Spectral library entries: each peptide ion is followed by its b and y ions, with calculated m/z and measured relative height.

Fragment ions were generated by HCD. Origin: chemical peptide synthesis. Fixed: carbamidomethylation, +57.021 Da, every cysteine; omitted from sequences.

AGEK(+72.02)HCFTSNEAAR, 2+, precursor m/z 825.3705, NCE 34
m/z=129.066, I=23 [b2+]
m/z=175.119, I=100 [y1+]
m/z=258.108, I=24 [b3+]
m/z=458.225, I=32 [b4+]
m/z=595.283, I=34 [b5+]
m/z=748.358, I=57 [y7+]
m/z=895.427, I=58 [y8+]

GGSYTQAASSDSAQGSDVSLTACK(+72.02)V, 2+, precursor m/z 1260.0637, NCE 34
m/z=202.082, I=5 [b3+]
m/z=318.202, I=100 [y2+]
m/z=466.193, I=9 [b5+]
m/z=594.252, I=6 [b6+]
m/z=665.289, I=11 [b7+]
m/z=736.326, I=13 [b8+]
m/z=823.358, I=6 [b9+]
m/z=1570.625, I=6 [b17+]

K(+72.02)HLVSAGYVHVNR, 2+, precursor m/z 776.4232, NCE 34
m/z=175.119, I=100 [y1+]
m/z=338.182, I=98 [b2+]
m/z=451.266, I=50 [b3+]
m/z=844.442, I=19 [y7+]
m/z=1002.512, I=66 [y9+]
m/z=1101.580, I=51 [y10+]
m/z=1214.664, I=79 [y11+]

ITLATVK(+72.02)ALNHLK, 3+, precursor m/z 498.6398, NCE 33
m/z=147.113, I=31 [y1+]
m/z=215.139, I=100 [b2+]
m/z=260.197, I=9 [y2+]
m/z=397.256, I=20 [y3+]
m/z=448.272, I=22 [y7++]
m/z=497.806, I=13 [y8++]
m/z=511.299, I=23 [y4+]
m/z=548.330, I=10 [y9++]
m/z=583.848, I=18 [y10++]
m/z=624.383, I=28 [y5+]
m/z=690.914, I=10 [y12++]
m/z=695.420, I=80 [y6+]
m/z=895.536, I=78 [y7+]
m/z=994.604, I=28 [y8+]
m/z=1095.652, I=26 [y9+]
m/z=1166.689, I=26 [y10+]

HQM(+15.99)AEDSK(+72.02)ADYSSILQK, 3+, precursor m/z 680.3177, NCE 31
m/z=138.089, I=1 [y2++]
m/z=147.113, I=66 [y1+]
m/z=207.084, I=4 [b3++]
m/z=266.125, I=27 [b2+]
m/z=275.171, I=52 [y2+]
m/z=388.255, I=66 [y3+]
m/z=413.160, I=5 [b3+]
m/z=484.197, I=13 [b4+]
m/z=501.340, I=23 [y4+]
m/z=508.211, I=5 [b8++]
m/z=512.769, I=2 [y9++]
m/z=543.730, I=11 [b9++]
m/z=588.372, I=42 [y5+]
m/z=612.827, I=3 [y10++]
m/z=613.240, I=15 [b5+]
m/z=675.404, I=100 [y6+]
m/z=682.775, I=3 [b11++]
m/z=728.267, I=47 [b6+]
m/z=778.378, I=1 [y13++]
m/z=838.467, I=55 [y7+]
m/z=887.414, I=2 [y15++]
m/z=951.443, I=3 [y16++]
m/z=953.494, I=81 [y8+]
m/z=1015.415, I=16 [b8+]
m/z=1024.531, I=91 [y9+]
m/z=1086.452, I=5 [b9+]
m/z=1201.479, I=14 [b10+]

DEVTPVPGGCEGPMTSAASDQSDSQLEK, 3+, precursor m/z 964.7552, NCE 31
m/z=147.113, I=63 [y1+]
m/z=245.077, I=100 [b2+]
m/z=276.155, I=26 [y2+]
m/z=344.145, I=66 [b3+]
m/z=389.239, I=30 [y3+]
m/z=445.193, I=96 [b4+]
m/z=467.727, I=3 [y8++]
m/z=517.298, I=24 [y4+]
m/z=542.246, I=26 [b5+]
m/z=604.330, I=27 [y5+]
m/z=641.314, I=63 [b6+]
m/z=733.834, I=12 [y14++]
m/z=806.389, I=43 [y7+]
m/z=852.410, I=7 [b9+]
m/z=876.391, I=7 [y17++]
m/z=934.448, I=46 [y8+]
m/z=1012.440, I=9 [b10+]
m/z=1049.439, I=6 [y20++]
m/z=1049.475, I=20 [y9+]
m/z=1126.476, I=87 [y22++]
m/z=1136.507, I=40 [y10+]
m/z=1198.505, I=4 [b12+]
m/z=1207.544, I=34 [y11+]
m/z=1224.536, I=13 [y24++]
m/z=1275.060, I=3 [y25++]
m/z=1278.581, I=19 [y12+]
m/z=1295.557, I=1 [b13+]
m/z=1365.613, I=38 [y13+]
m/z=1466.661, I=19 [y14+]
m/z=1527.645, I=2 [b15+]
m/z=1597.701, I=3 [y15+]

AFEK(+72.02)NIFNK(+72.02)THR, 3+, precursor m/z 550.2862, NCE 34
m/z=175.119, I=33 [y1+]
m/z=207.116, I=7 [y3++]
m/z=219.113, I=22 [b2+]
m/z=307.174, I=4 [y4++]
m/z=312.178, I=21 [y2+]
m/z=348.155, I=4 [b3+]
m/z=364.196, I=6 [y5++]
m/z=413.226, I=37 [y3+]
m/z=437.730, I=13 [y6++]
m/z=494.272, I=8 [y7++]
m/z=551.294, I=12 [y8++]
m/z=613.342, I=26 [y4+]
m/z=651.352, I=18 [y9++]
m/z=662.314, I=6 [b5+]
m/z=715.873, I=17 [y10++]
m/z=727.385, I=72 [y5+]
m/z=775.398, I=4 [b6+]
m/z=789.407, I=4 [y11++]
m/z=874.453, I=100 [y6+]
m/z=987.537, I=29 [y7+]
m/z=1101.580, I=46 [y8+]

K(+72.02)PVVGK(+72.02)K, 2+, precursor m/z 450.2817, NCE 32
m/z=147.113, I=58 [y1+]
m/z=298.176, I=100 [b2+]
m/z=347.229, I=12 [y2+]
m/z=350.224, I=22 [y6++]
m/z=397.245, I=25 [b3+]
m/z=404.250, I=84 [y3+]
m/z=496.313, I=9 [b4+]
m/z=503.319, I=60 [y4+]
m/z=553.334, I=14 [b5+]
m/z=602.387, I=50 [y5+]
m/z=699.440, I=91 [y6+]
m/z=753.451, I=3 [b6+]

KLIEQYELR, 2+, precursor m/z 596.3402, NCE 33
m/z=175.119, I=35 [y1+]
m/z=242.186, I=8 [b2+]
m/z=288.203, I=22 [y2+]
m/z=355.270, I=7 [b3+]
m/z=417.246, I=4 [y3+]
m/z=475.751, I=2 [y7++]
m/z=484.313, I=3 [b4+]
m/z=532.293, I=22 [y8++]
m/z=580.309, I=10 [y4+]
m/z=708.367, I=24 [y5+]
m/z=837.410, I=56 [y6+]
m/z=904.477, I=3 [b7+]
m/z=950.494, I=100 [y7+]
m/z=1063.578, I=60 [y8+]

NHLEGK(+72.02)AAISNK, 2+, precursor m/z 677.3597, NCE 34
m/z=147.113, I=18 [y1+]
m/z=252.109, I=100 [b2+]
m/z=261.156, I=18 [y2+]
m/z=348.188, I=43 [y3+]
m/z=365.193, I=34 [b3+]
m/z=376.190, I=3 [b6++]
m/z=411.709, I=6 [b7++]
m/z=447.227, I=2 [b8++]
m/z=461.272, I=15 [y4+]
m/z=494.236, I=12 [b4+]
m/z=532.309, I=12 [y5+]
m/z=547.285, I=1 [b10++]
m/z=551.257, I=5 [b5+]
m/z=603.346, I=13 [y6+]
m/z=620.338, I=13 [y11++]
m/z=751.373, I=15 [b6+]
m/z=803.462, I=4 [y7+]
m/z=822.410, I=20 [b7+]
m/z=860.484, I=25 [y8+]
m/z=893.448, I=29 [b8+]
m/z=989.526, I=41 [y9+]
m/z=1006.532, I=11 [b9+]
m/z=1093.564, I=2 [b10+]
m/z=1102.610, I=43 [y10+]
m/z=1207.607, I=1 [b11+]

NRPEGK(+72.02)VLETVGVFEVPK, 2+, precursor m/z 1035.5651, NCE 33
m/z=147.113, I=15 [y1+]
m/z=244.166, I=100 [y2+]
m/z=271.151, I=8 [b2+]
m/z=343.234, I=10 [y3+]
m/z=472.277, I=3 [y4+]
m/z=497.247, I=8 [b4+]
m/z=548.293, I=8 [b9++]
m/z=554.268, I=1 [b5+]
m/z=598.817, I=14 [b10++]
m/z=619.345, I=6 [y5+]
m/z=648.351, I=3 [b11++]
m/z=676.862, I=30 [b12++]
m/z=718.413, I=1 [y6+]
m/z=726.396, I=7 [b13++]
m/z=754.384, I=6 [b6+]
m/z=775.435, I=2 [y7+]
m/z=853.453, I=11 [b7+]
m/z=864.452, I=2 [b15++]
m/z=874.503, I=1 [y8+]
m/z=900.493, I=1 [y16++]
m/z=966.537, I=10 [b8+]
m/z=975.551, I=2 [y9+]
m/z=1095.579, I=14 [b9+]
m/z=1196.627, I=7 [b10+]
m/z=1295.695, I=13 [b11+]
m/z=1352.717, I=18 [b12+]
m/z=1451.785, I=16 [b13+]
m/z=1598.854, I=4 [b14+]
m/z=1727.896, I=32 [b15+]
m/z=1799.979, I=15 [y16+]
m/z=1826.965, I=21 [b16+]

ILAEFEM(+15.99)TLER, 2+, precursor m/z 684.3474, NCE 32
m/z=175.119, I=56 [y1+]
m/z=227.175, I=100 [b2+]
m/z=298.213, I=16 [b3+]
m/z=333.168, I=2 [y5++]
m/z=397.689, I=1 [y6++]
m/z=417.246, I=3 [y3+]
m/z=471.223, I=7 [y7++]
m/z=518.293, I=26 [y4+]
m/z=535.745, I=5 [y8++]
m/z=571.263, I=11 [y9++]
m/z=665.329, I=22 [y5+]
m/z=794.371, I=16 [y6+]
m/z=850.401, I=1 [b7+]
m/z=941.440, I=30 [y7+]
m/z=1070.482, I=25 [y8+]
m/z=1141.519, I=84 [y9+]
m/z=1193.576, I=1 [b10+]
m/z=1254.604, I=8 [y10+]

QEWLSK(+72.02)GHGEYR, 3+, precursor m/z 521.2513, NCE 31
m/z=175.119, I=17 [y1+]
m/z=258.108, I=17 [b2+]
m/z=331.156, I=18 [y5++]
m/z=338.182, I=30 [y2+]
m/z=359.667, I=15 [y6++]
m/z=444.188, I=2 [b3+]
m/z=451.224, I=1 [b7++]
m/z=459.725, I=26 [y7++]
m/z=467.225, I=4 [y3+]
m/z=503.241, I=100 [y8++]
m/z=524.246, I=32 [y4+]
m/z=548.265, I=1 [b9++]
m/z=557.272, I=1 [b4+]
m/z=559.783, I=47 [y9++]
m/z=644.304, I=9 [b5+]
m/z=652.823, I=20 [y10++]
m/z=661.305, I=15 [y5+]
m/z=694.318, I=1 [b11++]
m/z=717.344, I=4 [y11++]
m/z=718.327, I=40 [y6+]
m/z=844.420, I=1 [b6+]
m/z=918.443, I=7 [y7+]
m/z=1005.475, I=15 [y8+]
m/z=1095.522, I=1 [b9+]
m/z=1118.559, I=3 [y9+]